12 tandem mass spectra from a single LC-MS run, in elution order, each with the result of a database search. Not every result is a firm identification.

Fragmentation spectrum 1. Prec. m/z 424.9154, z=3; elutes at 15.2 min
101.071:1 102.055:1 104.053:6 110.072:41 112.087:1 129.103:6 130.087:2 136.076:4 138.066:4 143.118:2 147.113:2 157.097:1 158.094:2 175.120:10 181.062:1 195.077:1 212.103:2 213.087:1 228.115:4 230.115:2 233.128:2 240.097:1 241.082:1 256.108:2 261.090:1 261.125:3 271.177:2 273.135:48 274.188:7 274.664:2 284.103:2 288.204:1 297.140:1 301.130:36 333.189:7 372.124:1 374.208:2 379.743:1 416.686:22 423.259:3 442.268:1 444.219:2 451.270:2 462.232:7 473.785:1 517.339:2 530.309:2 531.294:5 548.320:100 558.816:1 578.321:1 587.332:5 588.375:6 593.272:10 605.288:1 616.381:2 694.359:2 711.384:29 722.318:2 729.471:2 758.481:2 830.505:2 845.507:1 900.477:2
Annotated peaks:
m/z 175.120: y1
m/z 274.188: y2
m/z 129.103: a2
m/z 587.332: y11 2+
m/z 830.505: y7
m/z 158.094: y1-NH3
m/z 616.381: y5
m/z 530.309: y9 2+
m/z 729.471: y6
m/z 101.071: Q immonium
m/z 157.097: b2
m/z 578.321: y11-H2O 2+
m/z 112.087: R-NH3 immonium
m/z 558.816: y10 2+
Best hit: VGGTQTIKVDVR (strong)
Molecular formula: C54H97N17O18; Residues whose order the peaks leave open: T4-Q5, K8-D10

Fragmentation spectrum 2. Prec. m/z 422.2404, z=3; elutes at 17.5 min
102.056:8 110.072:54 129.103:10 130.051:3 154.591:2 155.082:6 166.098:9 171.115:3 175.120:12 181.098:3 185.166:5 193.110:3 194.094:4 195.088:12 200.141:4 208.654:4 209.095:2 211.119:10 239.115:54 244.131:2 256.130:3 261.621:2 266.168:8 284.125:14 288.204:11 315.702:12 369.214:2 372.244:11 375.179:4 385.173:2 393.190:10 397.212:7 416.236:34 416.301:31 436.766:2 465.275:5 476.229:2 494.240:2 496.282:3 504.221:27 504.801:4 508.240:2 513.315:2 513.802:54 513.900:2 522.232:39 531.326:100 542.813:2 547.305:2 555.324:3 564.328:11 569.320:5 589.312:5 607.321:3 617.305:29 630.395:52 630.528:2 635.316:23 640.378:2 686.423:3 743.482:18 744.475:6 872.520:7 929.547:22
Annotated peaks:
m/z 531.326: y4
m/z 239.115: b2
m/z 110.072: H immonium
m/z 513.802: y9 2+
m/z 630.395: y5
m/z 522.232: b5
m/z 416.236: precursor-H2O 3+
m/z 416.301: y3
m/z 617.305: b6-H2O
m/z 504.221: b5-H2O
m/z 635.316: b6
m/z 929.547: y8
m/z 743.482: y6
m/z 284.125: internal PGE
m/z 175.120: y1
m/z 315.702: y5 2+
m/z 564.328: y10 2+
m/z 372.244: y6 2+
m/z 288.204: y2
m/z 393.190: b4
m/z 211.119: a2
m/z 266.168: y4 2+
m/z 102.056: E immonium
m/z 397.212: internal PGEL
m/z 872.520: y7
m/z 155.082: internal PG
m/z 465.275: y8 2+
m/z 208.654: y3 2+
m/z 375.179: b4-H2O
m/z 200.141: y3-NH3 2+
m/z 504.801: y9-H2O 2+
m/z 607.321: a6
m/z 555.324: y10-H2O 2+
m/z 256.130: internal TPG
m/z 496.282: internal PGELV
m/z 261.621: b5 2+
m/z 436.766: y7 2+
m/z 494.240: a5
m/z 385.173: internal TPGE
m/z 513.315: y4-H2O
m/z 244.131: internal DK
Best hit: HTPGELVDKLR (very strong)
Molecular formula: C55H93N17O17; Protein: ParB-like catalytic effector domain-containing protein (SAMN02745219_02057, A0A1M6HN15); Residues whose order the peaks leave open: none

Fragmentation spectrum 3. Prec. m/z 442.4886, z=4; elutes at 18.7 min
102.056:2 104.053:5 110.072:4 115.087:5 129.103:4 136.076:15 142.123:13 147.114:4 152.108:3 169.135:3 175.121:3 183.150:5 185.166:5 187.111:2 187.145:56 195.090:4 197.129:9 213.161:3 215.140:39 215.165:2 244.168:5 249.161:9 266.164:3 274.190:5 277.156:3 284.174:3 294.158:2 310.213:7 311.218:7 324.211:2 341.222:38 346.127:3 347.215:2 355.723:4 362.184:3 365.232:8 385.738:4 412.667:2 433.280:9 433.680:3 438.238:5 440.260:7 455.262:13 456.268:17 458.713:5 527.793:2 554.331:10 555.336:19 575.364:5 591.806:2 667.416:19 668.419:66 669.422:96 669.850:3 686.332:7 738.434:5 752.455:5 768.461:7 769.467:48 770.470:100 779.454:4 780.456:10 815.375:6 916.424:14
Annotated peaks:
m/z 136.076: Y immonium
m/z 916.424: y8
m/z 365.232: b3
m/z 686.332: y6
m/z 440.260: y4
m/z 815.375: y7
m/z 104.053: M immonium
m/z 458.713: y8 2+
m/z 438.238: precursor-NH3 4+
m/z 738.434: b6
m/z 575.364: b5
m/z 147.114: y1
m/z 110.072: H immonium
m/z 129.103: y1-H2O
m/z 266.164: b2
m/z 284.174: y2
m/z 347.215: b3-H2O
m/z 102.056: E immonium
Best hit: KHVPIYITEDMVGHK (strong)
Molecular formula: C80H127N21O22S; Protein: Small ribosomal subunit protein uS19 (rpsS, A0A1M6G877); Residues whose order the peaks leave open: K1-H2, P4-I5, D10-M11, V12-G13
Probably mixed in: ITLVNPPK [z=2] - b2 215.140, y2 244.168, y3 341.222, y4 455.262, y5 554.331, y6 667.416, y7 768.461

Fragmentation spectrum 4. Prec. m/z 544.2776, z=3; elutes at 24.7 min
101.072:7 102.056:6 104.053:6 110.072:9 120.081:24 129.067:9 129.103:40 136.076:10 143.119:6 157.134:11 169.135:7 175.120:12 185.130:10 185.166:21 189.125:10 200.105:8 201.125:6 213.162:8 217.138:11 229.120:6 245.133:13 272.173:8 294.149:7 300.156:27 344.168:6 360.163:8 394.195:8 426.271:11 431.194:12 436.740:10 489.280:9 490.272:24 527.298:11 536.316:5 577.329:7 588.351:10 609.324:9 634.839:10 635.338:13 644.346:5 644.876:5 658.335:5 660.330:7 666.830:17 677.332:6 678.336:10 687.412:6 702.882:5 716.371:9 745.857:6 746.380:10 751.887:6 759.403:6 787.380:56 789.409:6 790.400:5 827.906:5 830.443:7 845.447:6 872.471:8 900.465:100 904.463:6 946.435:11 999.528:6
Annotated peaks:
m/z 666.830: y11 2+
m/z 635.338: y11-CH4SO 2+ iso1
m/z 175.120: y1
m/z 634.839: y11-CH4SO 2+
m/z 609.324: y10 2+
m/z 716.371: y12 2+
m/z 129.067: b2
m/z 200.105: b3
m/z 272.173: y2
m/z 101.072: a2
m/z 102.056: E immonium
m/z 104.053: M immonium
m/z 751.887: y13 2+
Best hit: AGAVDSIM(ox)DVVREPR (strong)
Molecular formula: C67H115N21O24S; Protein: tRNA-specific adenosine deaminase (tadA, A0A6N7IV47); Residues whose order the peaks leave open: A1-G2, S6-E13

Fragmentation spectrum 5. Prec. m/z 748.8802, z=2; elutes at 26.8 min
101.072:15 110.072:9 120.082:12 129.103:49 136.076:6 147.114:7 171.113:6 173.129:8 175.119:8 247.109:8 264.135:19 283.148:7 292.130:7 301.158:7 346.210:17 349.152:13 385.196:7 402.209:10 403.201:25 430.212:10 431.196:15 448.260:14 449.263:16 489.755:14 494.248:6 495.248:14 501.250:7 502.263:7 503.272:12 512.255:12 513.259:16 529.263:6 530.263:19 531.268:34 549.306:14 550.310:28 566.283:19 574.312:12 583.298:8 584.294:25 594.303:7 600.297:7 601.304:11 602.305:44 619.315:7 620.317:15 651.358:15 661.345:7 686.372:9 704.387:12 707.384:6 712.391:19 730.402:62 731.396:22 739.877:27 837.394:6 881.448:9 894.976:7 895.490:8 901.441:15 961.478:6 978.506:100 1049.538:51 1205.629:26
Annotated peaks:
m/z 978.506: y9
m/z 1049.538: y10
m/z 739.877: precursor-H2O 2+
m/z 1205.629: y12
m/z 264.135: a2
m/z 431.196: b4-NH3
m/z 101.072: a1
m/z 489.755: y9 2+
m/z 349.152: b3
m/z 120.082: F immonium
m/z 430.212: b4-H2O
m/z 881.448: y8
m/z 175.119: y1
m/z 594.303: y5
m/z 501.250: b5-H2O
m/z 292.130: b2
m/z 136.076: Y immonium
m/z 707.384: y6
m/z 961.478: y9-NH3
Best hit: QYGVAPSSISANFR (very strong)
Molecular formula: C66H101N19O21; Protein: Uncharacterized protein (SAMN02745219_01418, A0A1M6FAE5); Residues whose order the peaks leave open: Q1-Y2, S10-F13

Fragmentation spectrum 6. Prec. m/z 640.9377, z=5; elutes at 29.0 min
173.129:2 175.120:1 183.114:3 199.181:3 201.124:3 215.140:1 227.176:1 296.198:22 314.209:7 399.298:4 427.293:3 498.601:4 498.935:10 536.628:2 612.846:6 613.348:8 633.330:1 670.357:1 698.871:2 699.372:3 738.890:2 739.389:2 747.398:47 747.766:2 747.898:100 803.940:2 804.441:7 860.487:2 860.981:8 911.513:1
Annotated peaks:
m/z 633.330: y17 3+
m/z 175.120: y1
Best hit: VKSTFSDAPGTLVTSSGEVYKGTIDITRDR (weak)

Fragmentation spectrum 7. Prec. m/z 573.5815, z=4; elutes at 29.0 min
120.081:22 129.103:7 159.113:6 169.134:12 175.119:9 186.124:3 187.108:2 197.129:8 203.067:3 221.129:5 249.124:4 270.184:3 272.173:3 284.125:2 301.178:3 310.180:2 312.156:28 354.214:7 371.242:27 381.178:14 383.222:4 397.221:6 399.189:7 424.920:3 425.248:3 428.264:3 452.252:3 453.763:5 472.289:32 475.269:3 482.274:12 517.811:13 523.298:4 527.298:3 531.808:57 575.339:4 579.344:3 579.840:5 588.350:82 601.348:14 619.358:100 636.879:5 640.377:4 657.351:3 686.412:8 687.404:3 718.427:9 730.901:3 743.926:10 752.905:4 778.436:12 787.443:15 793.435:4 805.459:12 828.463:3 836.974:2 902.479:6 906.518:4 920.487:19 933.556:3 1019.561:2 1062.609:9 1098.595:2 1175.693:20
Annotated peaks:
m/z 619.358: y5
m/z 588.350: b11 2+
m/z 531.808: b10 2+
m/z 472.289: y4
m/z 312.156: internal PVD
m/z 371.242: b3
m/z 120.081: F immonium
m/z 1175.693: b11
m/z 920.487: y8
m/z 787.443: b15 2+
m/z 601.348: y5-H2O
m/z 778.436: b15-H2O 2+
m/z 169.134: internal PV-CO
m/z 482.274: b9 2+
m/z 805.459: y7
m/z 743.926: b14 2+
m/z 718.427: y6
m/z 1062.609: b10
m/z 175.119: y1
m/z 197.129: internal PV
m/z 686.412: b13 2+
m/z 354.214: b3-NH3
m/z 399.189: internal PVDS
m/z 397.221: b7 2+
m/z 902.479: y8-H2O
m/z 159.113: internal SV-CO
m/z 453.763: b8 2+
m/z 579.840: b11-NH3 2+
m/z 636.879: b12 2+
m/z 221.129: internal FT-CO
m/z 523.298: b10-NH3 2+
m/z 249.124: internal FT
m/z 793.435: b7
m/z 906.518: b8
m/z 203.067: internal DS
m/z 186.124: b3 2+
m/z 428.264: b4
m/z 301.178: y5-H2O 2+
m/z 579.344: b11-H2O 2+
m/z 270.184: internal IGV
m/z 828.463: b16-NH3 2+
m/z 424.920: b12 3+
m/z 310.180: y5 2+
m/z 1098.595: y10-H2O
m/z 836.974: b16 2+
m/z 187.108: internal SV
m/z 1019.561: y9
Best hit: NKKGDHIIGVIPVDSVFTPVR (very strong)
Molecular formula: C104H171N29O29; Residues whose order the peaks leave open: N1-K3, D5-I7, T18-V20

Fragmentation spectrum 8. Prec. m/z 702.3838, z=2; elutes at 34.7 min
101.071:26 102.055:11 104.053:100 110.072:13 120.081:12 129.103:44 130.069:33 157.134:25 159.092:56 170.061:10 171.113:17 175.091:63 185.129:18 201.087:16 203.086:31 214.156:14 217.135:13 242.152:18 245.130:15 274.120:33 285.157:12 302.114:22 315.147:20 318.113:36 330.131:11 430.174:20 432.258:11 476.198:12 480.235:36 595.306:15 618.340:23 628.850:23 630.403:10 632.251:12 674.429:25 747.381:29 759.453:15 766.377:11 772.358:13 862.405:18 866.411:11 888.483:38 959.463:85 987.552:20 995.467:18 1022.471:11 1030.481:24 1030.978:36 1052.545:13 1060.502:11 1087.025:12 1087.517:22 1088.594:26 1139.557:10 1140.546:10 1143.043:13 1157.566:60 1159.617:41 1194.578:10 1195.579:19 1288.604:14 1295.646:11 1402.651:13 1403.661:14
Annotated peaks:
m/z 888.483: y8
m/z 1088.594: y10
m/z 628.850: y12 2+
m/z 987.552: y9
m/z 245.130: b2
m/z 217.135: a2
m/z 120.081: F immonium
m/z 102.055: E immonium
m/z 432.258: y4
Best hit: FPATVEEVVLSGR (strong)
Molecular formula: C63H102N16O20; Residues whose order the peaks leave open: E6-V9, L10-R13

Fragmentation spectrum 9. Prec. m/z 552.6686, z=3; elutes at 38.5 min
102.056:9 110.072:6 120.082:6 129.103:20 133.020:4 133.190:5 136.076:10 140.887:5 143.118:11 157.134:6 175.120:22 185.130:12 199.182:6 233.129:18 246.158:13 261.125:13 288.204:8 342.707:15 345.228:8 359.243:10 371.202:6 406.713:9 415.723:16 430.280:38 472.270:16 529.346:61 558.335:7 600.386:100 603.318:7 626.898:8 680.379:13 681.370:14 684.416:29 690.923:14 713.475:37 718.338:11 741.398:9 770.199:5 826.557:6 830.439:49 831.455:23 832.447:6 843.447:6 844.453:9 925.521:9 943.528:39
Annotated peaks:
m/z 600.386: y6
m/z 529.346: y5
m/z 830.439: b10
m/z 943.528: b11
m/z 430.280: y4
m/z 713.475: y7
m/z 175.120: y1
m/z 415.723: b10 2+
m/z 472.270: b11 2+
m/z 246.158: y2
m/z 185.130: internal AL
m/z 359.243: y3
m/z 925.521: b11-H2O
m/z 741.398: b9-H2O
m/z 826.557: y8
m/z 371.202: b9-H2O 2+
m/z 157.134: internal AL-CO
Best hit: GGVGKSSVSALLAVALAR (strong)
Molecular formula: C72H130N22O22; Protein: Iron-sulfur cluster carrier protein (SAMN02745219_02247, A0A1M6I8I4); Residues whose order the peaks leave open: G1-A10

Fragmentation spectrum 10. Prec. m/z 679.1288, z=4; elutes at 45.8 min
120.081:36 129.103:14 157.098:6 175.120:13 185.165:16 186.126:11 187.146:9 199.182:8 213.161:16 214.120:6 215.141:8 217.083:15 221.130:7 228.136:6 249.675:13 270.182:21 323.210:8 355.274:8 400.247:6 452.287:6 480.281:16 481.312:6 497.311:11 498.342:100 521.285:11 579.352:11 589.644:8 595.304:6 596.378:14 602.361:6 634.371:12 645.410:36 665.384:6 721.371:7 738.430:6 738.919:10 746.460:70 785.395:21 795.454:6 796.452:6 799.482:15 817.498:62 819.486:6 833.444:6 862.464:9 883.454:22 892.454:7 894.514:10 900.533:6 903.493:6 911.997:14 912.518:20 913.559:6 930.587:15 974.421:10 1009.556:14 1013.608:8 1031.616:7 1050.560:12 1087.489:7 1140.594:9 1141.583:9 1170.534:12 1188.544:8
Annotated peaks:
m/z 498.342: y4
m/z 746.460: y6
m/z 817.498: y7
m/z 120.081: F immonium
m/z 645.410: y5
m/z 883.454: b17-H2O 2+
m/z 785.395: b15 2+
m/z 270.182: b3
m/z 480.281: b5-NH3
m/z 799.482: y7-H2O
m/z 930.587: y8
m/z 596.378: b6
m/z 129.103: a2
m/z 175.120: y1
m/z 249.675: y4 2+
m/z 1050.560: y19-H2O 2+
m/z 579.352: b6-NH3
m/z 186.126: internal KG
m/z 497.311: b5
m/z 1141.583: b11
m/z 187.146: internal LT-CO
m/z 323.210: y5 2+
m/z 215.141: internal LT
m/z 892.454: b17 2+
m/z 228.136: internal LN
m/z 157.098: b2
m/z 481.312: y4-NH3
m/z 214.120: internal NV
m/z 913.559: y8-NH3
m/z 400.247: y7-H2O 2+
Best hit: VGLLNVGEEETKGNELTLATFPLLR (very strong)
Molecular formula: C121H201N31O39; Residues whose order the peaks leave open: V1-G2, L4-N5, G7-T11, K12-E15, L16-T17, P22-L24

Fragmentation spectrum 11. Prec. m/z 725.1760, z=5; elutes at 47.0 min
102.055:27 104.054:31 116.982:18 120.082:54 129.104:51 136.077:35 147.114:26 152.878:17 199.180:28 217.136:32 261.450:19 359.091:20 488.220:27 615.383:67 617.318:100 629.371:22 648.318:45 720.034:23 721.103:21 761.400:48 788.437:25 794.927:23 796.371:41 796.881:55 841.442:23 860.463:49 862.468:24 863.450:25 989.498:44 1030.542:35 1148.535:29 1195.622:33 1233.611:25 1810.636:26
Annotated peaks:
m/z 617.318: y11 2+
m/z 615.383: y6
m/z 120.082: F immonium
m/z 129.104: y1-H2O
m/z 860.463: y8
m/z 761.400: b7
m/z 648.318: b6
m/z 989.498: y9
m/z 1030.542: b19 2+
m/z 104.054: M immonium
m/z 1148.535: b11
m/z 102.055: E immonium
m/z 147.114: y1
m/z 1233.611: y11
Best hit: KFGSPMITNDGVTIAREIELTDPFENMGAQLVK (strong)
Molecular formula: C159H257N41O51S2; Protein: Chaperonin GroEL (groEL, A0A1M6E6S5); Residues whose order the peaks leave open: K1-M6, T8-G11, V12-E19, L20-D22, P23-F24, N26-M27, G28-V32

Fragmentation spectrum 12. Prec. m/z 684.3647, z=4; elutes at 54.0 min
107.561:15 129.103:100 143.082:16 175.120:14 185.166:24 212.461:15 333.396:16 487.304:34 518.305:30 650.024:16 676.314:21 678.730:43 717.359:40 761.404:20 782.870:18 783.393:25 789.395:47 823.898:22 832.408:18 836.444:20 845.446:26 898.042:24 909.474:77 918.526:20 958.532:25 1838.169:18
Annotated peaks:
m/z 909.474: y16 2+
m/z 789.395: b7
m/z 717.359: y6
m/z 487.304: y4
m/z 845.446: y7
m/z 958.532: y8
m/z 823.898: b15-NH3 2+
m/z 676.314: b6
m/z 782.870: b14 2+
m/z 832.408: b15 2+
m/z 143.082: internal AA
m/z 175.120: y1
Best hit: RPDGSYIKFDENAAVIIKDDKSPR (strong)
Molecular formula: C120H192N34O39; Residues whose order the peaks leave open: R1-Y6, F9-A14, K21-P23

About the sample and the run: The sample was sourced from Desulfofundulus sp. TPOSR. The sample: strain: TPOSR (DSM 110707); genome: GCF_011393055.1; material: cells; treatment: lactate (20 mM) as electron donor; time: mid-exponential phase. For digestion, trypsin was used. Acquisition: HCD on Orbitrap Exploris 480.